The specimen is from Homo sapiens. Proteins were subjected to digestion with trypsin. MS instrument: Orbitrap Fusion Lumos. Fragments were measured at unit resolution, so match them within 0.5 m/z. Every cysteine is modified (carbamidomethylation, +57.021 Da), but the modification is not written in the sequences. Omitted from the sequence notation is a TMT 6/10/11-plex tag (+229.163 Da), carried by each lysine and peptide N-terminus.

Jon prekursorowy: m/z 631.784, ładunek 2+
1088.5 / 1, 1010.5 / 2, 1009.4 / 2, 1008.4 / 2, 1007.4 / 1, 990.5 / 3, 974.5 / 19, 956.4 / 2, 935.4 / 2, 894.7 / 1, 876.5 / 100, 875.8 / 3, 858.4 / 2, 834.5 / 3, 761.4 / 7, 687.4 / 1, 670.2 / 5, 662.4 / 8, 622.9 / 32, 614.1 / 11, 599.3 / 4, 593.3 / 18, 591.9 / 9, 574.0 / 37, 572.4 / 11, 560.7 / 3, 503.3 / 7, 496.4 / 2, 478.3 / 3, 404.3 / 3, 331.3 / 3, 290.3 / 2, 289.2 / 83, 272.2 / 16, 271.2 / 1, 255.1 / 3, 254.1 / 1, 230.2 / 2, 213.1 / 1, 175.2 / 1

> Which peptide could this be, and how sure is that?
{"TFDS[Phospho]VDNR": 0.99}

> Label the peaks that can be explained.
y1 at 175.2 | y2 at 289.2 | y3 at 404.3 | y4 at 503.3 | y5 at 670.2 | b1 at 331.3 | b2 at 478.3 | b3 at 593.3 | b6 at 974.5 | b7 at 1088.5 | y2-H2O at 271.2 | y2-NH3 at 272.2 | y5-H3PO4 at 572.4 | y6-H3PO4 at 687.4 | y7-H3PO4 at 834.5 | b4-H3PO4 at 662.4 | b5-H3PO4 at 761.4 | b6-H3PO4 at 876.5 | b6-H2O at 956.4 | b7-H3PO4 at 990.5 | prec-H2O 2+ at 622.9

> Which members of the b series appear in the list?
b1, b2, b3, b6 and b7.

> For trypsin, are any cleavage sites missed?
There are none.

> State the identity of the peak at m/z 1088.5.
The ion b7 accounts for m/z 1088.5: the first 7 residues (TFDSVDN), charge 1+.